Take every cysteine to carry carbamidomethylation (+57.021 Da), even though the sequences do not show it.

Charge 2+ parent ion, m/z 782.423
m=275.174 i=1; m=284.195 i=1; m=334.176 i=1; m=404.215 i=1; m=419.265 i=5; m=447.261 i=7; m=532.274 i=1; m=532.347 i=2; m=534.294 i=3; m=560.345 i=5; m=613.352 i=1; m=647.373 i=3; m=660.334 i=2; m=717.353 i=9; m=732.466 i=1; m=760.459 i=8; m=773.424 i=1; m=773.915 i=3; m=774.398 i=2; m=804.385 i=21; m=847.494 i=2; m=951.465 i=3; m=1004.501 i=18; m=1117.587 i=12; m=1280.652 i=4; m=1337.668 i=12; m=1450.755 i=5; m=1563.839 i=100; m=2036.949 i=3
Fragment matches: 1563.839 [precursor] | 804.385 [y8] | 1004.501 [y9] | 1117.587 [y10] | 1337.668 [y12] | 717.353 [y7] | 760.459 [b6] | 447.261 [b4] | 419.265 [a4] | 1450.755 [y13] | 560.345 [b5] | 1280.652 [y11] | 773.915 [precursor-NH3 2+] | 534.294 [int. GYIK[Lactyl]] | 532.347 [a5] | 660.334 [y6] | 847.494 [b7] | 732.466 [a6] | 404.215 [y4] | 275.174 [y3] | 334.176 [int. LGY] | 773.424 [precursor-H2O 2+] | 532.274 [y5] | 284.195 [b3]
Leading candidate: ILGYIK[Lactyl]SGQQEGAK
How sure: likely, 75%
Other contenders: anything else [unlikely, 25%]
Neutral mass: 1562.831 Da

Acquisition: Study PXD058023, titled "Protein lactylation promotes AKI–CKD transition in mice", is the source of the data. Sample species: Mus musculus. Sample details: material: kidney. Enzymatic digestion was performed using trypsin. The experiment used timsTOF Pro as its mass spectrometer. Where isotope peaks gave a fragment's charge, it was converted to its singly charged m/z.